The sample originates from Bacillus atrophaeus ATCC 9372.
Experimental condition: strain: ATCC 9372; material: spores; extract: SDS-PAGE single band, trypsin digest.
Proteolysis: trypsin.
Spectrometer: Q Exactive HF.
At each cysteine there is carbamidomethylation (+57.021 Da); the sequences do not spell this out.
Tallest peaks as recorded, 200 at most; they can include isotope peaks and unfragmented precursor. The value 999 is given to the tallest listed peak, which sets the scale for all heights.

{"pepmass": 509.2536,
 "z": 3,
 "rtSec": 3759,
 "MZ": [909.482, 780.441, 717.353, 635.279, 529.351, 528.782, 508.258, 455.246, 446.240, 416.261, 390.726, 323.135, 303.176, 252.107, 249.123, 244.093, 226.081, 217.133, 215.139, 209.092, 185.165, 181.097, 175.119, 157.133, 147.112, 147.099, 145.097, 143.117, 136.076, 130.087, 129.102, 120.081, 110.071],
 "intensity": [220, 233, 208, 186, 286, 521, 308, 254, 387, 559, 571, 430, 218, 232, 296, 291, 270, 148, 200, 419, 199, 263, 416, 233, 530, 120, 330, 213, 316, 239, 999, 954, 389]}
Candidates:
1. EPNEFEGGHILGAR 0.99
Modified residues: none
Molecular formula: C66H100N20O22
Monoisotopic mass: 1524.7321 Da
Mass error: +4.5 ppm
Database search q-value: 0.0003
From protein: Sulfur transferase (BATR1942_10585, A0ABM5LZA4)
Residues: 50-63
Precursor neutral mass: 1524.739 Da
Stretches of unproven order: E1-E4, G7-H9, G12-A13
Peak labels:
120.08: immonium F
390.73: y8^2
416.26: y4
528.78: y10^2
323.14: b3-18
209.09: b2-18
175.12: y1
110.07: immonium H
446.24: y9-18^2
244.09: int NE
529.35: y5
226.08: int NE-18
455.25: y9^2
780.44: y8
252.11: int GGH
909.48: y9
303.18: y3